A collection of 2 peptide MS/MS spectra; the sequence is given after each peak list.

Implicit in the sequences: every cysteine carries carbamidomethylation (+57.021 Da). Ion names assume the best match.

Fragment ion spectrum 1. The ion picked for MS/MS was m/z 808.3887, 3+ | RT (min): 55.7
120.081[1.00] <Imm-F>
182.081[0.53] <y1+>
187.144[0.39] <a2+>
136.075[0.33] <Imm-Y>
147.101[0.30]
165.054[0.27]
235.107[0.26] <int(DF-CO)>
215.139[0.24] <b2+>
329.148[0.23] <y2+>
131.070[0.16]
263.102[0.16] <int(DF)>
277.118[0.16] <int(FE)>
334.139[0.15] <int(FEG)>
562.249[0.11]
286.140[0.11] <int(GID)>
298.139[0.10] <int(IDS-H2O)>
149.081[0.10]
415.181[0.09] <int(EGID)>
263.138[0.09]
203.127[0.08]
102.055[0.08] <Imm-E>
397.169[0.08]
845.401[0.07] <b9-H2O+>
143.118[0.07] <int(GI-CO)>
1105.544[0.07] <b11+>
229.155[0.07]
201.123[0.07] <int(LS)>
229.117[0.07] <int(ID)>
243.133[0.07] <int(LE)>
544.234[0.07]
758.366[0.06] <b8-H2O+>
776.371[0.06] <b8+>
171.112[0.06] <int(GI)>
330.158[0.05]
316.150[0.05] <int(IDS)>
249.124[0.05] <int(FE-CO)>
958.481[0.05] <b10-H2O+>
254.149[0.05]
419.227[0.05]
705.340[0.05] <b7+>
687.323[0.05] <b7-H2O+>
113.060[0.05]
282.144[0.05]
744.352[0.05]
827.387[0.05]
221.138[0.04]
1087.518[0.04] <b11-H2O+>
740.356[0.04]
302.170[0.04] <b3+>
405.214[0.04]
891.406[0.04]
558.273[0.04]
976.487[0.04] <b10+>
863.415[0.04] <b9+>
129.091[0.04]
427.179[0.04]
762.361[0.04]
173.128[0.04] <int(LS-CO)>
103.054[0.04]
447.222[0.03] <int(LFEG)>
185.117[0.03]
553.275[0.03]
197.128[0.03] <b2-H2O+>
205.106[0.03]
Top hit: TLSSSTQASLEIDSLFEGIDFY, probability 0.90
Mods: none
Elemental formula: C108H163N23O40
Species: Homo sapiens

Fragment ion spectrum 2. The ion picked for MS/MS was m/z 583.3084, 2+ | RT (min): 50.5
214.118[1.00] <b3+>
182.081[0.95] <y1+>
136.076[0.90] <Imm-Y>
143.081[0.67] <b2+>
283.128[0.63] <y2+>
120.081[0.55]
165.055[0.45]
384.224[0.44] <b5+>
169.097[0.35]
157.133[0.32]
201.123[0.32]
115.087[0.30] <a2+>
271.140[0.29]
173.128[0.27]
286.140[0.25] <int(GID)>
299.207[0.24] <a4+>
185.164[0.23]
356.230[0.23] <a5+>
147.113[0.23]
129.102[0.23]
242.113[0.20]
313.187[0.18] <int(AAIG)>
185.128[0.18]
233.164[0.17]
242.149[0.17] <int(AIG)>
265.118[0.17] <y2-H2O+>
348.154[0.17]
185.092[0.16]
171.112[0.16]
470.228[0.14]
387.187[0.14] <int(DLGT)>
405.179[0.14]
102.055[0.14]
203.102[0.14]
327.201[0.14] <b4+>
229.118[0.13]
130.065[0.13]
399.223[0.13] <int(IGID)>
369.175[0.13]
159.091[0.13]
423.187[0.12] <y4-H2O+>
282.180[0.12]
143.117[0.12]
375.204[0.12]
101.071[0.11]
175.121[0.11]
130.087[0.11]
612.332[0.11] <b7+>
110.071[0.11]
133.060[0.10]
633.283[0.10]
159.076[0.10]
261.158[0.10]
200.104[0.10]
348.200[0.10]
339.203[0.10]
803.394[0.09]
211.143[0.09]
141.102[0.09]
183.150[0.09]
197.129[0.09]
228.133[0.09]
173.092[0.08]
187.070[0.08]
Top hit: AAAIGIDLGTTY, probability 0.99
Mods: none
Elemental formula: C52H84N12O18
Species: Homo sapiens

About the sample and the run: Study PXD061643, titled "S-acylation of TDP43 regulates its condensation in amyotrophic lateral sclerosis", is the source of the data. Sample species: Homo sapiens. Conditions of this sample: strain: SH-SY5Y; material: cells; genotype: TurboID-TDP43 wild type; extract: streptavidin pull-down. The proteins were cleaved with trypsin. Acquisition details: instrument Q Exactive, fragmentation HCD.